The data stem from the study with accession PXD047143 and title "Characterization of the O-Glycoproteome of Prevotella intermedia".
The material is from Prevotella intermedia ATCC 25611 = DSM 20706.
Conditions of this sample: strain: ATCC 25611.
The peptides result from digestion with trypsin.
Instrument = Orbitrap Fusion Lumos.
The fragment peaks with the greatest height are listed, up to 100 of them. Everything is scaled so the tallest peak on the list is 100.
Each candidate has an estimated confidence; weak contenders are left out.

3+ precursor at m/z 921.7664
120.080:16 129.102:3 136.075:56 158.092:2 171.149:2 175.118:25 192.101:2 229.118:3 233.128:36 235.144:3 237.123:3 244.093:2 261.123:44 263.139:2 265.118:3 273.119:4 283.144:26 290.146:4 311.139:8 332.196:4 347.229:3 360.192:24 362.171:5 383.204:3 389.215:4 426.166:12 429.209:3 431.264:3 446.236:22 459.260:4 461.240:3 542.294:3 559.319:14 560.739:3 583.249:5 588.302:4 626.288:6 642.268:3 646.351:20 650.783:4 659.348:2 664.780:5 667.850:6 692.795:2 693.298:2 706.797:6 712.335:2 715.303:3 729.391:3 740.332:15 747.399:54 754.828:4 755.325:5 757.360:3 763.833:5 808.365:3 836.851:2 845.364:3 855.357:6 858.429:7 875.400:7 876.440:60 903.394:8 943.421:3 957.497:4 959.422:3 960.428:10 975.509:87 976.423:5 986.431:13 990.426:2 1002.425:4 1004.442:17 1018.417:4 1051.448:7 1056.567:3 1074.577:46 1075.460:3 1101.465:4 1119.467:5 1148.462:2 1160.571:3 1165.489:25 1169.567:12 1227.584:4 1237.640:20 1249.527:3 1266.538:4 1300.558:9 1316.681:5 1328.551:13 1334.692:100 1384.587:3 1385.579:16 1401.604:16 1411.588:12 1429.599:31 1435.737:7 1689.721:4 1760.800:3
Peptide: YFDPERNENYTPYVVETSIGVDR
ID confidence: 0.99
Theoretical neutral mass: 2762.2824 Da
Cleavages seen: 18 of 22
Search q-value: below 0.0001
Protein: Glycine--tRNA ligase (glyQS, A0A2G8IB27)
Protein positions: 356-378
Precursor neutral mass: 2762.277 Da
Stretches of unproven order: Y1-F2, P4-R6, N7-E8
Interpreted peaks: immonium F at 120.080; immonium Y at 136.075; y1-17 at 158.092; y1 at 175.118; internal-VE at 229.118; internal-PY-28 at 233.128; internal-YV-28 at 235.144; internal-YT-28 at 237.123; internal-NE at 244.093; internal-PY at 261.123; internal-YV at 263.139; internal-YT at 265.118; y2-17 at 273.119; a2 at 283.144; y2 at 290.146; b2 at 311.139; internal-PYV at 360.192; internal-YTP at 362.171; internal-PER at 383.204; y3 at 389.215; b3 at 426.166; y4-17 at 429.209; y4 at 446.236; internal-PYVV at 459.260; internal-TPYV at 461.240; y5-17 at 542.294; y5 at 559.319; b9^2+ at 583.249; internal-PYVVE at 588.302; internal-PERNE at 626.288; y6 at 646.351; b10^2+ at 664.780; y12^2+ at 667.850; b11-17^2+ at 706.797; b11^2+ at 715.303; y7-18 at 729.391; internal-PERNEN at 740.332; y7 at 747.399; b12-18^2+ at 754.828; b12-18^2+ isotope at 755.325; b12^2+ at 763.833; b6 at 808.365; b13-17^2+ at 836.851; b13^2+ at 845.364; y8-18 at 858.429; y8 at 876.440; y9-18 at 957.497; y9 at 975.509; b8 at 1051.448; y10-18 at 1056.567; y10 at 1074.577; b9-17 at 1148.462; y20-18^2+ at 1160.571; b9 at 1165.489; y20^2+ at 1169.567; y11 at 1237.640; a10 at 1300.558; y12-18 at 1316.681; b10 at 1328.551; y12 at 1334.692; a11 at 1401.604; b11-18 at 1411.588; b11 at 1429.599; y13 at 1435.737; b13 at 1689.721